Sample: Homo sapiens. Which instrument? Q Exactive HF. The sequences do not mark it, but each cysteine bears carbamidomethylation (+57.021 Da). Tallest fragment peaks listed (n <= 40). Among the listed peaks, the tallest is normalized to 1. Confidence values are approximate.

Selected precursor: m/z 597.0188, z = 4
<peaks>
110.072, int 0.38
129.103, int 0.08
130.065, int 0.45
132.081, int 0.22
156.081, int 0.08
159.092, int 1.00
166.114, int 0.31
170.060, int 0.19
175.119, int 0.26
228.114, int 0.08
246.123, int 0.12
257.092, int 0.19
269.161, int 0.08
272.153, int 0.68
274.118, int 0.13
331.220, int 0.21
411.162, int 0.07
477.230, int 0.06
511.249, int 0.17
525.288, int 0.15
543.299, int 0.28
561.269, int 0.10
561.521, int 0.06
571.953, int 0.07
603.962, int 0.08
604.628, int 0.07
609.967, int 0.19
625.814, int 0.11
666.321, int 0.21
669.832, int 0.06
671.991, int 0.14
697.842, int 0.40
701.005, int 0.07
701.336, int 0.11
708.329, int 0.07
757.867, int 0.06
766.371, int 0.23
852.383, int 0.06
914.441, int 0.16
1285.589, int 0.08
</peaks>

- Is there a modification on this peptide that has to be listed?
  Yes; phosphorylation on S6.

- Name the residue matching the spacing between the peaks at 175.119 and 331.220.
  The observed gap, 156.101, agrees with the residue mass of arginine (R), 156.101.

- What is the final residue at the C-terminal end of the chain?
  R, that is, arginine.

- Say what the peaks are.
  {"y1+ +R": 175.119, "y2+ +R": 331.220, "y2++": 166.114, "y4+ +PD": 543.299, "y4++": 272.153, "y8++": 477.230, "y11++ +PSI": 625.814, "y13++ +GS": 697.842, "y14++ +H": 766.371, "y14+++": 511.249, "b2+ +WS": 274.118, "y4-H2O+": 525.288, "y18-H3PO4++": 914.441, "a2+": 246.123, "int HSAD": 411.162, "imm H": 110.072, "imm W": 159.092}

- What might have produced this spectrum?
  WSWGGS(ph)LHGSPSIHSADPDRR 98%

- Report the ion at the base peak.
  m/z 159.092 = imm W; the immonium ion of tryptophan.

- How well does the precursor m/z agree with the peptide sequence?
  Error in ppm: +0.6 (calculated m/z 597.0185).